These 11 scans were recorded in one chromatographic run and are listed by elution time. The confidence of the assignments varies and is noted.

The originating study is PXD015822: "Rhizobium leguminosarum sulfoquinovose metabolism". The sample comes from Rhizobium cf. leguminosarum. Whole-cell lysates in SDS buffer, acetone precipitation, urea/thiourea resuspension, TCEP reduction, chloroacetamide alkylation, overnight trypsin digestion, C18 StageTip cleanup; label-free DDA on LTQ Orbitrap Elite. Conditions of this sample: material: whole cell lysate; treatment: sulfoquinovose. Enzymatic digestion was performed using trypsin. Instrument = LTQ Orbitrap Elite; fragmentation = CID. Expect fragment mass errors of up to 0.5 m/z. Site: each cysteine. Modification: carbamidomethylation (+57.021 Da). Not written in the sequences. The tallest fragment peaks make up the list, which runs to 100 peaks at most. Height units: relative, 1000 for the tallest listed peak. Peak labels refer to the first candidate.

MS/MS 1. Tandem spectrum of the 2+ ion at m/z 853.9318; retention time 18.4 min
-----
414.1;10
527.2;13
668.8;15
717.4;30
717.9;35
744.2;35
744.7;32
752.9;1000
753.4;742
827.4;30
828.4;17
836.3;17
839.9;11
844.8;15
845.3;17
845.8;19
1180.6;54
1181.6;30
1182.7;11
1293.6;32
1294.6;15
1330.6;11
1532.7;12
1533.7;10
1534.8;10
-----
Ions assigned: y15^2 752.9 | y12 1180.6 | b13 1293.6 | y14^2 717.4 | y12 iso1 1181.6 | y9 827.4 | y9 iso1 828.4 | b13 iso1 1294.6 | b5 527.2 | b16 1532.7 | y4 414.1 | b16 iso1 1533.7
Putative peptide: SDAPRPQQPASSAPAAR
Chance of being right: 0.90
Other possibilities: nothing close
Molecular formula: C70H115N25O25 | Precursor mass error: -0.3 ppm

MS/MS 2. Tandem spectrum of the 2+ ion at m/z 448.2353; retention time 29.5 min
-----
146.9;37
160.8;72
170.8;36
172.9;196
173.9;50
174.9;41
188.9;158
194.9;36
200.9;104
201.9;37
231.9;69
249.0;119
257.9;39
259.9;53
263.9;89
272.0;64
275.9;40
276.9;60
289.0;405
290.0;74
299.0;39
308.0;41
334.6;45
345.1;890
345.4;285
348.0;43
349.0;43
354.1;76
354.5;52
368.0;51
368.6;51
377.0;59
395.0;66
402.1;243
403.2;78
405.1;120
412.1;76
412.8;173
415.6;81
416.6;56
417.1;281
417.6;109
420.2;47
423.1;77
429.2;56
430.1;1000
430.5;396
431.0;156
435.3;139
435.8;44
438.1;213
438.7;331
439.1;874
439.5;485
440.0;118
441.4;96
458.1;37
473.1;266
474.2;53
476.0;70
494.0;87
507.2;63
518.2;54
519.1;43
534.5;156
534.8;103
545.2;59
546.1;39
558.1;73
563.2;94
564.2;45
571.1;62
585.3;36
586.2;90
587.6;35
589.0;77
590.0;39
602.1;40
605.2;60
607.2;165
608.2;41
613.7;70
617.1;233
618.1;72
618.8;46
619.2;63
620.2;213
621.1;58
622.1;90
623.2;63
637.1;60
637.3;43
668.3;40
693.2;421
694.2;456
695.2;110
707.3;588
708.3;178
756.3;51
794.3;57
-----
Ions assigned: parent-18^2 439.1 | y7 707.3 | y3 289.0 | y5 473.1 | y4 402.1 | y6 620.2 | y7 iso1 708.3 | b6 607.2 | b2 188.9 | b4-18 405.1 | b5 494.0 | y4 iso1 403.2 | b4 423.1 | y3-17 272.0 | y6 iso1 621.1 | y8 794.3 | y5 iso1 474.2 | b6 iso1 608.2 | b3 275.9
Putative peptide: TSSFALGGR
Chance of being right: 0.99
Other possibilities: nothing close
Molecular formula: C38H62N12O13 | Precursor mass error: +0.1 ppm

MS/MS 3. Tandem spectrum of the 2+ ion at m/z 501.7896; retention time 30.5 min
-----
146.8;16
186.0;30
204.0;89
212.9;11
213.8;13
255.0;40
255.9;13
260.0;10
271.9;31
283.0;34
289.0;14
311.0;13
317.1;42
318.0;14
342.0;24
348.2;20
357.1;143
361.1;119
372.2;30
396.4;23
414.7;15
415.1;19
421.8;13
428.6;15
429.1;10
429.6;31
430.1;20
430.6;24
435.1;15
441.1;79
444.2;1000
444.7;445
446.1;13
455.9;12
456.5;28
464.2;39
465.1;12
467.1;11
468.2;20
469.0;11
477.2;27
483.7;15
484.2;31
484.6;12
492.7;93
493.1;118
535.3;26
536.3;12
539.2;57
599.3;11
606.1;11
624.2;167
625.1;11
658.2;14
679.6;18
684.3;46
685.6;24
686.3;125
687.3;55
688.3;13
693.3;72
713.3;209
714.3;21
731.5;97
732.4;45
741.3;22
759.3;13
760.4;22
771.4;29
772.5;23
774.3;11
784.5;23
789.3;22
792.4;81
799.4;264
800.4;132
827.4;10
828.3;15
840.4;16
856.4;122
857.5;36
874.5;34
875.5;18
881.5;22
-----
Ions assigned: y8^2 444.2 | b7 799.4 | y7-18 713.3 | b7 iso1 800.4 | b6 686.3 | b8 856.4 | y7 731.5 | parent-18^2 492.7 | y2 204.0 | b5 539.2 | b6 iso1 687.3 | y7 iso1 732.4 | y3 317.1 | b2-17 255.0 | y4 464.2 | b8 iso1 857.5 | b2 271.9 | y2-18 186.0 | a7 771.4 | y5 535.3 | b4 468.2 | y5 iso1 536.3 | y4 iso1 465.1
Putative peptide: DRPVAFIGK
Chance of being right: 0.99
Other possibilities: nothing close
Molecular formula: C46H75N13O12 | Precursor mass error: -1.2 ppm

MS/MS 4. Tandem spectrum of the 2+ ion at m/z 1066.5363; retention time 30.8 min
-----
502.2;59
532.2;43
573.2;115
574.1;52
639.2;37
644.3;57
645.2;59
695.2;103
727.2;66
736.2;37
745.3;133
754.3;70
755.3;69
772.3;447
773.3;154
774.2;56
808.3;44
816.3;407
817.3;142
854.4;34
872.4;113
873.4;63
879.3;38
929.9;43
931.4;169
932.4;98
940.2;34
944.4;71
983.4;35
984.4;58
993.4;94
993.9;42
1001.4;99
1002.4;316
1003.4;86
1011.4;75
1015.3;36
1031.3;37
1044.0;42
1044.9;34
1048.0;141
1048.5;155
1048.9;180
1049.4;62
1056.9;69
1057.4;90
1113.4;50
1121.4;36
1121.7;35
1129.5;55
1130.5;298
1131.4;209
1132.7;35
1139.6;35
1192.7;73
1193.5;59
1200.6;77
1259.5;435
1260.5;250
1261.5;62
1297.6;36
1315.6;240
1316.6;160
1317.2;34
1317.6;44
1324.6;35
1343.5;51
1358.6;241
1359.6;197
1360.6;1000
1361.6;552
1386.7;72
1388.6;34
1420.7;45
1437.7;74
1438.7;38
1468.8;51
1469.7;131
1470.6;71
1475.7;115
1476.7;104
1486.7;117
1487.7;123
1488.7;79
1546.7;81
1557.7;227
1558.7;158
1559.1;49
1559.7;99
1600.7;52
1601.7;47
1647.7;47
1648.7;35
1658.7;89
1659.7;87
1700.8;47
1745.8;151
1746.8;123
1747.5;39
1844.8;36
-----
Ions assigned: y13 1360.6 | y13 iso1 1361.6 | b7 772.3 | y19^2 1002.4 | b7 iso1 773.3 | y14 1475.7 | y14 iso1 1476.7 | y6 695.2 | y9 or b10-18 993.4 | parent-18^2 1057.4 | y15 1546.7 | b10 1011.4 | b14 1437.7 | y11 1192.7 | b7-18 754.3 | y11 iso1 1193.5 | b15 1600.7 | y16 1647.7 | b15 iso1 1601.7 | b14-17 1420.7 | y7 808.3 | y5 532.2 | y8 879.3 | b14 iso1 1438.7 | b11 1139.6 | b13 1324.6 | y16 iso1 1648.7
Putative peptide: KVQETADPAAQNAIYGEAQK
Chance of being right: 0.99
Other possibilities: nothing close
Molecular formula: C91H146N26O33 | Precursor mass error: +1.6 ppm

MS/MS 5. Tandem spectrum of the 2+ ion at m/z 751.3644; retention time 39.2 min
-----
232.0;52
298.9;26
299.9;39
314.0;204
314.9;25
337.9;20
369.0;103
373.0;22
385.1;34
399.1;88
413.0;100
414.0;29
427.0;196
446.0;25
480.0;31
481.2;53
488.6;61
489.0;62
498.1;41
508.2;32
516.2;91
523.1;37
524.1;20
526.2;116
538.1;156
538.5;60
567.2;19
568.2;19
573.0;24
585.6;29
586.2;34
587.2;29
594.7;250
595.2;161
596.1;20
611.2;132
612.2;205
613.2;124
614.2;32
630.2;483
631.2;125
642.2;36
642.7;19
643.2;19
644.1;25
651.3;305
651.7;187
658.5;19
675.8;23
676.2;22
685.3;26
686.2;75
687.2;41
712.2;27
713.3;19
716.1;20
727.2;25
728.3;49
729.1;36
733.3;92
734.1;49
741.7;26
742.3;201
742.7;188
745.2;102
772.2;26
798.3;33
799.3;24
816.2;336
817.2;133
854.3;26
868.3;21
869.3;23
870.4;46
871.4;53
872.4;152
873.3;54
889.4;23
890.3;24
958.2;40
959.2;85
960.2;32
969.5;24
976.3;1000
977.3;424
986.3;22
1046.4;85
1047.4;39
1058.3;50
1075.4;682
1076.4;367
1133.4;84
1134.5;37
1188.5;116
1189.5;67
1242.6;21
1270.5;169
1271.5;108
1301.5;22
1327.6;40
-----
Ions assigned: y8 976.3 | y9 1075.4 | y5 630.2 | y8 iso1 977.3 | y9 iso1 1076.4 | y7 816.2 | y11^2 651.3 | y10^2 594.7 | y5-18 612.2 | b3 314.0 | parent-18^2 742.3 | b4 427.0 | b11 1270.5 | y9^2 538.1 | b8 872.4 | y7 iso1 817.2 | y5 iso1 631.2 | b5 526.2 | y10 1188.5 | b11 iso1 1271.5 | y3 369.0 | y6 745.2 | y4 516.2 | a4 399.1 | y8-17 959.2 | b10 1133.4 | b6 686.2 | y10 iso1 1189.5 | y8^2 488.6 | b8 iso1 873.3 | y2 232.0 | y9-17 1058.3 | y6-17 728.3 | b6 iso1 687.2 | b12 1327.6 | y8-18 958.2 | b10 iso1 1134.5 | y7-18 798.3 | y8-17 iso1 960.2 | b5-18 508.2 | b8-18 854.3 | y6-18 727.2 | b9 986.3 | y11 1301.5
Putative peptide: AEIIVCADNFHGR
Chance of being right: 0.99
Other possibilities: nothing close
Molecular formula: C64H100N20O20S | Precursor mass error: -0.1 ppm

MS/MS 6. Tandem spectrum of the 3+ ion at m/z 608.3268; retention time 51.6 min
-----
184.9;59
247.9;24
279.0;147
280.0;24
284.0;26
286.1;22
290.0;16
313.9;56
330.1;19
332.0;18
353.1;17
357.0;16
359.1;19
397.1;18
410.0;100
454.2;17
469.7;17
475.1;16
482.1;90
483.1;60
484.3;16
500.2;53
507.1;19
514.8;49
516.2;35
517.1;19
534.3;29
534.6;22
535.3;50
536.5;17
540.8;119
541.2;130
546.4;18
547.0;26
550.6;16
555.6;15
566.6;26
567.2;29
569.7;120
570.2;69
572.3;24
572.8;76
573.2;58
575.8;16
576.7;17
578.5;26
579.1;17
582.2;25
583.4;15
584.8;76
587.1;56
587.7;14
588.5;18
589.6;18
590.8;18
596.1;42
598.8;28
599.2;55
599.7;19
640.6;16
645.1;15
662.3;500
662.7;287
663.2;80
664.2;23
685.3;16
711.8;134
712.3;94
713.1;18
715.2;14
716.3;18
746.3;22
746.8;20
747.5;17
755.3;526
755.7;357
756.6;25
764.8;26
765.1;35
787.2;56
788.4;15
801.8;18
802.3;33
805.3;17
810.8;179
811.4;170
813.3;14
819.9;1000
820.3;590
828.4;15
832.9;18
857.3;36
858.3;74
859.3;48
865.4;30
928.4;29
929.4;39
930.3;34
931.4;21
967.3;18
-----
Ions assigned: y16^2 819.9 | y15^2 755.3 | y13^2 662.3 | y16-18^2 810.8 | y14^2 711.8 | y11^2 569.7 | b5-18 482.1 | b5 500.2 | y10^2 534.3
Putative peptide: ALESVNAANSEVLAGIHK
Chance of being right: 0.99
Other possibilities: nothing close
Molecular formula: C78H131N23O27 | Precursor mass error: +0.1 ppm

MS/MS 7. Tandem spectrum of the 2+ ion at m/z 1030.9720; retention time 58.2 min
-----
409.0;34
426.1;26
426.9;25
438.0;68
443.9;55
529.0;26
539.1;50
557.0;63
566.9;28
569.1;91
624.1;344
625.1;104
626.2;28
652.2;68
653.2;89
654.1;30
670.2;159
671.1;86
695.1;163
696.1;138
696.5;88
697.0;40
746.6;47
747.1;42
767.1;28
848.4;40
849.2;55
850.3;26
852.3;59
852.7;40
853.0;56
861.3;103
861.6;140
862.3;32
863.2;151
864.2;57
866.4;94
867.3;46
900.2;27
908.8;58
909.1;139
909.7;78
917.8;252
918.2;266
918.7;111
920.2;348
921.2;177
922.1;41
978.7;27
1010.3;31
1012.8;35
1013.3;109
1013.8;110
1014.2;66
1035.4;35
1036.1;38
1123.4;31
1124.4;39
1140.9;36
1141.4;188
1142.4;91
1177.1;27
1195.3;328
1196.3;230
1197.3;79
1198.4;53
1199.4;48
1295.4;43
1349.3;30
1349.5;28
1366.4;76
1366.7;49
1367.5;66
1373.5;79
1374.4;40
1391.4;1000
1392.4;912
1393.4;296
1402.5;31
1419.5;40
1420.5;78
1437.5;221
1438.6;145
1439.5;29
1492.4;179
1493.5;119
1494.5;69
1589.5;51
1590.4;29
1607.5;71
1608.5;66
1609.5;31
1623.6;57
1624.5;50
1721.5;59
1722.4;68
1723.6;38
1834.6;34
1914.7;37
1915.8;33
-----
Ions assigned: y13 1391.4 | y13 iso1 1392.4 | y9 920.2 | y5 624.1 | y11 1195.3 | y17^2 918.2 | y11 iso1 1196.3 | b14 1437.5 | b10 1141.4 | y14 1492.4 | y9 iso1 921.2 | y6 695.1 | b6 670.2 | y8 863.2 | b14 iso1 1438.6 | y16^2 861.6 | y14 iso1 1493.5 | y5 iso1 625.1 | b8 866.4 | b10 iso1 1142.4 | b5 569.1 | b6-17 653.2 | y13^2 696.5 | b6 iso1 671.1 | y13-18 1373.5 | b14-17 1420.5 | b13 1366.4 | y15 1607.5 | y16 iso1 1722.4 | b6-18 652.2 | y3 438.0 | y15 iso1 1608.5 | y16 1721.5 | b16 1623.6 | y8 iso1 864.2 | b8-17 849.2 | b11 1198.4 | y15-18 1589.5 | b16 iso1 1624.5 | b11 iso1 1199.4 | y14^2 746.6 | b8 iso1 867.3 | b12 1295.4 | b14-18 1419.5 | b8-18 848.4 | b10-17 1124.4 | b18 1914.7 | y10 1035.4 | y17 1834.6 | b18 iso1 1915.8 | b10-18 1123.4 | b6-17 iso1 654.1 | y4 566.9 | b13-17 1349.5 | b7 767.1 | a4 426.1 | b8-17 iso1 850.3
Putative peptide: ILINDTPVCDGPAAGECMK
Chance of being right: 0.50
Other possibilities: IIINDTPVCDGPAAGECMK (confidence 0.50)
I/L variants: identical fragment masses.

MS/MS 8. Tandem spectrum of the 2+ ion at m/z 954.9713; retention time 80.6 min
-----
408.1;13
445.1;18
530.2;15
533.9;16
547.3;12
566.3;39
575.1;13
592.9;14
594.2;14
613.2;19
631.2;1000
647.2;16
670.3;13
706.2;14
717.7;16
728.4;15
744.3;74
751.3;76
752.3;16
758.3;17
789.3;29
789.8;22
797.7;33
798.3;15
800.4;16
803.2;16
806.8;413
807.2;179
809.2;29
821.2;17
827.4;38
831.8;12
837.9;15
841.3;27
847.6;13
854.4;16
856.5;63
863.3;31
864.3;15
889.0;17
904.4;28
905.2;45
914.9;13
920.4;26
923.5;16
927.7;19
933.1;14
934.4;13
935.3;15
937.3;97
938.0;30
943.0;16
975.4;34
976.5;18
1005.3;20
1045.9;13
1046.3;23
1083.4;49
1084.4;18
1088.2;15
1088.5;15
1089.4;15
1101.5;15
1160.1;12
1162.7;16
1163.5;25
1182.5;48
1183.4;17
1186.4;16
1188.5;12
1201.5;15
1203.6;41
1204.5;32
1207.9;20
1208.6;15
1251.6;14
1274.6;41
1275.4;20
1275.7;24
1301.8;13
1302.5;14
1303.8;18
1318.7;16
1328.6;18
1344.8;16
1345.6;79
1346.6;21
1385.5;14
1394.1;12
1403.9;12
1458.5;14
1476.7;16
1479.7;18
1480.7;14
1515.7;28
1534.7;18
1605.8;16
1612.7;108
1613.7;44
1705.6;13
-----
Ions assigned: y13 1274.6 | y12 1203.6 | y10 975.4 | y12 iso1 1204.5 | y9 904.4 | b15-18 1515.7 | b10 1005.3 | y10 iso1 976.5
Putative peptide: FVMEGAADIAQETGLATGK
Chance of being right: 0.90
Other possibilities: nothing close
Molecular formula: C82H133N21O29S | Precursor mass error: -1.0 ppm

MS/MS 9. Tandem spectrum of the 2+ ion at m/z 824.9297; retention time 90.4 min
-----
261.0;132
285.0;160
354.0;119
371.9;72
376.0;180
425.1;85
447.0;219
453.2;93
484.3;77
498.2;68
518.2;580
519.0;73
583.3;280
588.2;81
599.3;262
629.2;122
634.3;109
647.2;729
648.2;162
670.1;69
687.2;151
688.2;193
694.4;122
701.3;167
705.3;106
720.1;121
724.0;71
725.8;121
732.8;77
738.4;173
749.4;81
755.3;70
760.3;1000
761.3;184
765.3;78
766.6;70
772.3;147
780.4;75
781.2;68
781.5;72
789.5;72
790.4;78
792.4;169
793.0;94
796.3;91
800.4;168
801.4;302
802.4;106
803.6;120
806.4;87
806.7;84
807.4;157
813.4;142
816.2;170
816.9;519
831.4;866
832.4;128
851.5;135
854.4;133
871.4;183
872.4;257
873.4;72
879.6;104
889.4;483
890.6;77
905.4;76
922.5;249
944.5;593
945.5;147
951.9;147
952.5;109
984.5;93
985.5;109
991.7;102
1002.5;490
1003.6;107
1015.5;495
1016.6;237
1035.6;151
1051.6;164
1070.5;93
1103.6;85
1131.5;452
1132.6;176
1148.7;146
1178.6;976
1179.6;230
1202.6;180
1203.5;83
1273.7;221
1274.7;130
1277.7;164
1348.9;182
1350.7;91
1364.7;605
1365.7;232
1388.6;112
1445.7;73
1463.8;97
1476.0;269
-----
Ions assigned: y8 760.3 | y12 1178.6 | y9 831.4 | y7 647.2 | y14 1364.7 | y10 944.5 | y6 518.2 | y11 1015.5 | b10 1002.5 | b9 889.4 | b11 1131.5 | b8-17 801.4 | b9-17 872.4 | y11 iso1 1016.6 | y14 iso1 1365.7 | y12 iso1 1179.6 | b13 1273.7 | b7-17 688.2 | y8 iso1 761.3 | b9-18 871.4 | y4 376.0 | b12 1202.6 | b11 iso1 1132.6 | b8-18 800.4 | y13 1277.7 | y7 iso1 648.2 | b3 285.0 | b7-18 687.2 | y10 iso1 945.5 | y3 261.0 | b13 iso1 1274.7 | y9 iso1 832.4 | b14 1388.6 | b6 634.3 | b10-17 985.5 | b10 iso1 1003.6 | b8-17 iso1 802.4 | b7 705.3 | y15 1463.8 | b5-18 453.2 | b10-18 984.5 | a11 1103.6 | b12 iso1 1203.5 | a8 790.4 | b9 iso1 890.6 | y6 iso1 519.0 | b9-17 iso1 873.4
Putative peptide: NAVSVYALAIEAADGGK
Chance of being right: 0.99
Other possibilities: nothing close
Molecular formula: C72H117N19O25 | Precursor mass error: -1.2 ppm | From protein: GguC protein (HLI17_29245, A0A7Y2RAW8) | Protein positions: 29-45

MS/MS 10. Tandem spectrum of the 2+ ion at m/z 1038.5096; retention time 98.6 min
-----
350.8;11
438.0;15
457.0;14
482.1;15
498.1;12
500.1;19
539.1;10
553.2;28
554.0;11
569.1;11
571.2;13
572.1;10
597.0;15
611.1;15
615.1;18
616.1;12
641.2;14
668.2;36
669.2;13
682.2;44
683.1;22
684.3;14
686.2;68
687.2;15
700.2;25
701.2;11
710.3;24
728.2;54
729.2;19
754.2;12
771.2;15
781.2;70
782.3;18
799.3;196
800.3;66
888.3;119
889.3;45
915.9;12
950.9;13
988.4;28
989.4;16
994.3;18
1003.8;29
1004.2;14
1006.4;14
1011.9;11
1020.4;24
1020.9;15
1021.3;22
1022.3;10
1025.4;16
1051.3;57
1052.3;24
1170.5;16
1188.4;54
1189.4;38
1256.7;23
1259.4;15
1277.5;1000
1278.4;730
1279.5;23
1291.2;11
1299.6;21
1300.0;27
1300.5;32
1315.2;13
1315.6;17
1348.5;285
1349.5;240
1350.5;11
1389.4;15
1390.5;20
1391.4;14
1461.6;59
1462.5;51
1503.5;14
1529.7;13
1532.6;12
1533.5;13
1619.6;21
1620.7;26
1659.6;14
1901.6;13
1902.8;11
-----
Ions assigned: y10 1277.5 | y10 iso1 1278.4 | y11 1348.5 | y11 iso1 1349.5 | b8 799.3 | y7 888.3 | b8-18 781.2 | b8 iso1 800.3 | y12 1461.6 | y8 1051.3 | b7 728.2 | b11 1188.4 | y12 iso1 1462.5 | y7 iso1 889.3 | b11 iso1 1189.4 | y14 iso1 1620.7 | a7 700.2 | y8 iso1 1052.3 | b7-18 710.3 | y14 1619.6 | b7 iso1 729.2 | b8-18 iso1 782.3 | b10 1025.4 | b15 1659.6
Putative peptide: LDEVSALAPEYPGWMLER
Chance of being right: 0.99
Other possibilities: nothing close
Molecular formula: C94H142N22O29S | Precursor mass error: +0.6 ppm | From protein: Aldo/keto reductase (HLI17_32090, A0A7Y2RBP8) | Protein positions: 318-335

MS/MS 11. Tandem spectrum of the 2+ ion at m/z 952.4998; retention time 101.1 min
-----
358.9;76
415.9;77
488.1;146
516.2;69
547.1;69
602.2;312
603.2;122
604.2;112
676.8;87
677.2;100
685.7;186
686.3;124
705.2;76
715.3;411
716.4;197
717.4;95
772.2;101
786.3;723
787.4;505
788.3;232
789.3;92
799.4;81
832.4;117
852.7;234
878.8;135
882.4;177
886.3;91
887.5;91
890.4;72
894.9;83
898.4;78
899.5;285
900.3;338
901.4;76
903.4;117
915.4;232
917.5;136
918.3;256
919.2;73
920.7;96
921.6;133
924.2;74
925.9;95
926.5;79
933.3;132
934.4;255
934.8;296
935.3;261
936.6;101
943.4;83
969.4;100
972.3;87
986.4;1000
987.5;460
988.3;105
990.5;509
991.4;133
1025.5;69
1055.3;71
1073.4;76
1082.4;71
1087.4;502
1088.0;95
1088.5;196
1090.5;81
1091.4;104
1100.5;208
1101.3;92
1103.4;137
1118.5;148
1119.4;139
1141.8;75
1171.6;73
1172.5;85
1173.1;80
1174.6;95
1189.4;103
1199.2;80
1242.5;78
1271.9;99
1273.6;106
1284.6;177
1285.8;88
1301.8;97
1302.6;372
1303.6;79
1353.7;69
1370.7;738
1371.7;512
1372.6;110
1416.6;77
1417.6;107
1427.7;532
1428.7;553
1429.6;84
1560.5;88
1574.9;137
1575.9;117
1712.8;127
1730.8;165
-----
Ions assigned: y9 986.4 | y12 1370.7 | y7 786.3 | y13 iso1 1428.7 | y13 1427.7 | y12 iso1 1371.7 | y10 1087.4 | y9 iso1 987.5 | y6 715.3 | b12 1302.6 | b8-18 900.3 | y5 602.2 | y8 899.5 | b8 918.3 | b10-18 1100.5 | y6 iso1 716.4 | y8-17 882.4 | b12-18 1284.6 | b10 1118.5 | y4 488.1 | y14 1574.9 | b16-17 1712.8 | y14 iso1 1575.9 | y11 1273.6 | b11 1189.4 | parent-18^2 943.4 | b7-18 799.4 | a10 1090.5 | b12 iso1 1303.6 | b13 1416.6 | b8-18 iso1 901.4 | b8 iso1 919.2 | b11-18 1171.6 | a8 890.4 | y12-17 1353.7 | b5-18 516.2
Putative peptide: VTEFGPWTSIALNDVVR
Chance of being right: 0.99
Other possibilities: nothing close
Molecular formula: C87H134N22O26 | Precursor mass error: +0.6 ppm